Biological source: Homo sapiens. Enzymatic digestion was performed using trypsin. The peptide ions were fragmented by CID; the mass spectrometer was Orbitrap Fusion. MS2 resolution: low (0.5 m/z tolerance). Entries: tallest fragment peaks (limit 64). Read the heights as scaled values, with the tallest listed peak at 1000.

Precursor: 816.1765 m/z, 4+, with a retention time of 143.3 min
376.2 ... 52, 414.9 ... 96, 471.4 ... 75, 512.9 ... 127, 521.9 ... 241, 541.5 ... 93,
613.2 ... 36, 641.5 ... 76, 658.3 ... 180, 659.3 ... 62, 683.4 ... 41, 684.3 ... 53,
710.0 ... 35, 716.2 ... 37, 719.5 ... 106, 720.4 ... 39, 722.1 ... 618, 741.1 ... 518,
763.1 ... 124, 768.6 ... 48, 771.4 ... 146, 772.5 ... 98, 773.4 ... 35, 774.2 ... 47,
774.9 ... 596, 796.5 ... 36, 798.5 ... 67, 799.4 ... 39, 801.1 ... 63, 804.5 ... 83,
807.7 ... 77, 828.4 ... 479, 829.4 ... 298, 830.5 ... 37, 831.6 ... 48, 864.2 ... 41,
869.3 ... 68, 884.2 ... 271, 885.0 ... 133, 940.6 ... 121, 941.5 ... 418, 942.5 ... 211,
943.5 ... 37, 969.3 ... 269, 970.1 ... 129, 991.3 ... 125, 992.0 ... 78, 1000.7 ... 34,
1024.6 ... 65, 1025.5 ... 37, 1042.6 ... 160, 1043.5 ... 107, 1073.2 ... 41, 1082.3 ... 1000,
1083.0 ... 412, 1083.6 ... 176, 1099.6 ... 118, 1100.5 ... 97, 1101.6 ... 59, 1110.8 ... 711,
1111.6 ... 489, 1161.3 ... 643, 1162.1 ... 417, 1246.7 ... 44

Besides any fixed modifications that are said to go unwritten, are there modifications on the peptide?
Reportable modification: yes; a TMT 6/10/11-plex tag on the N-terminus.

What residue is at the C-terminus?
Residue: arginine (R).

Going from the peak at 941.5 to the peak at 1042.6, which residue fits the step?
Between the peaks lies a gap of 101.1, matching threonine (T), for which the residue mass is 101.0.

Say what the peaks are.
- b6^2+, 414.9
- b8^2+, 521.9
- y5, 613.2
- b4, 658.3
- b4 isotope, 659.3
- y6, 684.3
- y12^2+, 719.5
- y19^3+, 722.1
- y20^3+, 741.1
- y13^2+, 763.1
- b5, 771.4
- b6, 828.4
- b6 isotope, 829.4
- y15^2+, 884.2
- y16^2+, 940.6
- b7, 941.5
- b7 isotope, 942.5
- y17^2+, 969.3
- b17^2+, 991.3
- b8, 1042.6
- b8 isotope, 1043.5
- y19^2+, 1082.3
- b9, 1099.6
- b9 isotope, 1100.5
- y20^2+, 1110.8
- y21^2+, 1161.3

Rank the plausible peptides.
(tmt)-EALDLGITGPEGIEISRPEELEAEATHR
Conf.: high

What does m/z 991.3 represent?
The identity of the m/z 991.3 peak is b17^2+: the first 17 residues (EALDLGITGPEGIEISR), charge 2+.